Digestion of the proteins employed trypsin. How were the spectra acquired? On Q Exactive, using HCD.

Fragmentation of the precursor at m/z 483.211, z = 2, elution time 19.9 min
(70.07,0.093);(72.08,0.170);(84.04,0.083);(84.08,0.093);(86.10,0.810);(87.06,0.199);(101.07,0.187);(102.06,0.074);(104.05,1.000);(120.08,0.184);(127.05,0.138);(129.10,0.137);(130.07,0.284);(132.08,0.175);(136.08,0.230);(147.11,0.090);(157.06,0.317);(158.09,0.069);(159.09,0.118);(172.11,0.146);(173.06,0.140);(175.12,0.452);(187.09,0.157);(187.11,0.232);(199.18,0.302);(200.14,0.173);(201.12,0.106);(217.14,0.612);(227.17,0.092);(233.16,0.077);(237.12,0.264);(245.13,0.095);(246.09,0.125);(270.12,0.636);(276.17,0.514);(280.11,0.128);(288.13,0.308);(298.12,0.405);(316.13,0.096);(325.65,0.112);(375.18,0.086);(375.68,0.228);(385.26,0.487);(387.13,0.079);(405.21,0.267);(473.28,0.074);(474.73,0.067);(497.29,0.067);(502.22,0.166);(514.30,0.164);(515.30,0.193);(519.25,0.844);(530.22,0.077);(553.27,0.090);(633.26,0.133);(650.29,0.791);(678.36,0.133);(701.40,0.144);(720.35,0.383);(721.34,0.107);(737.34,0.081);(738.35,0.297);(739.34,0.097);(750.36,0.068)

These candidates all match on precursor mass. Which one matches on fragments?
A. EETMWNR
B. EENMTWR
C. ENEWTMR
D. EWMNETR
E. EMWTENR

EWMNETR, candidate D.

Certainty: 99%
Ion assignments:
  104.05 imm(M)
  519.25 y4
  650.29 y5
  276.17 y2
  175.12 y1
  298.12 b2-H2O
  288.13 a2
  405.21 y3
  87.06 imm(N)
  502.22 y4-NH3
  633.26 y5-NH3
  159.09 imm(W)
  325.65 y5++
  316.13 b2
  84.04 imm(E-H2O)
  102.06 a1
  158.09 y1-NH3